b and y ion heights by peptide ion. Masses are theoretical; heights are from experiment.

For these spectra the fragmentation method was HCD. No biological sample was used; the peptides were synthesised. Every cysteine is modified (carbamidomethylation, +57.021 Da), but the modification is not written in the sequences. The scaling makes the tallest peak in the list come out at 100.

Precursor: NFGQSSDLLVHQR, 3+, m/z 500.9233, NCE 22
262.119: 13 b2, 303.178: 2 y2, 319.140: 2 b3, 383.240: 2 y6²⁺, 440.236: 5 y3
484.270: 4 y8²⁺, 527.786: 16 y9²⁺, 539.305: 3 y4, 591.815: 7 y10²⁺, 620.326: 100 y11²⁺
652.389: 1 y5, 693.860: 7 y12²⁺, 1054.564: 1 y9

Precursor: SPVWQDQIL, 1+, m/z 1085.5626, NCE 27
284.160: 18 b3, 470.240: 22 b4, 598.298: 49 b5, 616.330: 9 y5, 713.325: 49 b6
802.409: 30 y6, 841.384: 75 b7, 954.468: 100 b8

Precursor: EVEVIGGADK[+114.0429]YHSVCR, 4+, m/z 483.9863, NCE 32
175.119: 7 y1, 229.118: 16 b2, 329.658: 2 y5²⁺, 335.150: 7 y2, 358.161: 9 b3
393.517: 1 y8³⁺, 411.190: 3 y6²⁺, 417.196: 6 y9³⁺, 434.218: 7 y3, 436.203: 6 y10³⁺
455.211: 6 y11³⁺, 457.229: 3 b4, 492.905: 2 y12³⁺, 521.250: 27 y4, 532.259: 16 y7²⁺
589.772: 21 y8²⁺, 625.291: 20 y9²⁺, 653.802: 27 y10²⁺, 658.309: 23 y5, 682.312: 100 y11²⁺
738.854: 15 y12²⁺, 821.372: 18 y6

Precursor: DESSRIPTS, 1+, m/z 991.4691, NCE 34
207.098: 5 y2, 245.077: 14 b2, 304.150: 41 y3, 332.109: 11 b3, 417.234: 7 y4
419.141: 5 b4, 575.242: 82 b5, 688.326: 33 b6, 747.400: 43 y7, 876.442: 100 y8
886.427: 10 b8

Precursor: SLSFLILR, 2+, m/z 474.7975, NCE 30
175.119: 6 y1, 201.123: 24 b2, 288.155: 4 b3, 288.203: 5 y2, 401.287: 14 y3
514.371: 25 y4, 661.440: 20 y5, 748.472: 100 y6

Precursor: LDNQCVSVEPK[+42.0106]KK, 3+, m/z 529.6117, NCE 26
147.113: 2 y1, 229.118: 18 b2, 271.687: 4 y4²⁺, 275.208: 1 y2, 336.208: 1 y5²⁺
343.161: 2 b3, 385.742: 2 y6²⁺, 429.258: 8 y7²⁺, 471.220: 2 b4, 478.792: 5 y8²⁺
542.366: 21 y4, 558.808: 18 y9²⁺, 622.837: 12 y10²⁺, 631.250: 4 b5, 671.409: 6 y5
679.858: 84 y11²⁺, 730.319: 1 b6, 737.372: 100 y12²⁺, 770.477: 6 y6, 817.351: 2 b7
857.509: 15 y7, 956.578: 4 y8, 1116.608: 4 y9

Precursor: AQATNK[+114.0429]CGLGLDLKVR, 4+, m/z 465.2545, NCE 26
175.119: 4 y1, 200.103: 37 b2, 258.187: 29 y4²⁺, 271.140: 8 b3, 274.187: 6 y2
315.700: 4 y5²⁺, 364.688: 3 b6²⁺, 372.188: 2 b4, 372.242: 3 y6²⁺, 377.550: 4 y10³⁺
400.753: 17 y7²⁺, 402.282: 7 y3, 457.295: 7 y8²⁺, 458.262: 11 y11³⁺, 485.806: 46 y9²⁺
486.231: 3 b5, 496.277: 20 y12³⁺, 515.366: 8 y4, 529.959: 31 y13³⁺, 553.638: 100 y14³⁺
565.821: 46 y10²⁺, 596.325: 3 y15³⁺, 630.393: 16 y5, 686.890: 14 y11²⁺, 743.477: 4 y6
743.912: 20 y12²⁺, 800.499: 17 y7

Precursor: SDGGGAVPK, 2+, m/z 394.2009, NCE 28
147.113: 12 y1, 203.066: 47 b2, 244.166: 100 y2, 260.088: 5 b3, 293.171: 1 y7²⁺
343.234: 6 y3, 414.271: 3 y4, 445.168: 4 b6, 471.293: 15 y5, 528.314: 15 y6
585.336: 92 y7, 700.362: 17 y8

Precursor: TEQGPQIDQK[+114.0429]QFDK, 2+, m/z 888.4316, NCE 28
147.113: 11 y1, 231.098: 30 b2, 262.140: 27 y2, 359.156: 19 b3, 409.208: 31 y3
416.178: 21 b4, 537.267: 25 y4, 641.289: 10 b6, 680.846: 51 y10²⁺, 709.357: 56 y11²⁺
754.373: 15 b7, 773.386: 30 y12²⁺, 779.405: 26 y5, 837.908: 3 y13²⁺, 869.400: 7 b8
907.463: 34 y6, 1022.490: 100 y7, 1135.574: 42 y8, 1239.596: 7 b10, 1263.633: 6 y9
1360.686: 47 y10, 1367.655: 5 b11, 1417.707: 59 y11, 1514.723: 3 b12

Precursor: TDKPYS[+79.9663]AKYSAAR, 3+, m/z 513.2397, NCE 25
175.119: 7 y1, 217.082: 24 b2, 246.156: 3 y2, 284.148: 14 y5²⁺, 317.193: 6 y3
345.177: 12 b3, 348.195: 7 y6²⁺, 383.714: 21 y7²⁺, 404.225: 51 y4, 467.213: 8 y8²⁺
486.215: 5 b8²⁺, 567.289: 100 y5, 597.271: 95 y10²⁺, 661.319: 55 y11²⁺, 695.383: 5 y6
718.832: 23 y12²⁺